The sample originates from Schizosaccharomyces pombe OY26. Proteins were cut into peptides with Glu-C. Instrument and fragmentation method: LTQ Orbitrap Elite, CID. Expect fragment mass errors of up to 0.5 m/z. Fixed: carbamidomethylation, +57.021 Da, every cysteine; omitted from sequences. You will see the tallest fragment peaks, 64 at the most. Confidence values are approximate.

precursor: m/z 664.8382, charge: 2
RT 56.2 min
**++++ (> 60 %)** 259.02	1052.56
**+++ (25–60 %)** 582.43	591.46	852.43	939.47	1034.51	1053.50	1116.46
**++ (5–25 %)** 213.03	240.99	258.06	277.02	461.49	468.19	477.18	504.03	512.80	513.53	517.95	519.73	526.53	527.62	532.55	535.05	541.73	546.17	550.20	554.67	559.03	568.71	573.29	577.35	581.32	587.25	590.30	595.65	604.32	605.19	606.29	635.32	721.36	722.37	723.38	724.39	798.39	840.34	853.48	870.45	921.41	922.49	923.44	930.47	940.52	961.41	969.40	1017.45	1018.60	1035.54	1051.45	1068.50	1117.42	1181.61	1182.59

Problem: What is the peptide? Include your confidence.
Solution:
* IVVSSHTQSIEE | 0.99

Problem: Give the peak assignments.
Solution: 213.03 b2, 277.02 y2, 468.19 b5-H2O, 477.18 y4, 559.03 y10++, 587.25 y5-H2O, 591.46 b11++, 605.19 y5, 724.39 b7, 852.43 b8, 853.48 b8 iso1, 921.41 b9-H2O, 922.49 b9-NH3, 923.44 b9-NH3 iso1, 930.47 y8, 939.47 b9, 940.52 b9 iso1, 1017.45 y9, 1018.60 y9 iso1, 1034.51 b10-H2O, 1052.56 b10, 1053.50 b10 iso1, 1116.46 y10, 1117.42 y10 iso1, 1181.61 b11, 1182.59 b11 iso1

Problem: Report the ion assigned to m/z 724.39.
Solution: At m/z 724.39: b7, corresponding to the first 7 residues (IVVSSHT), charge 1+.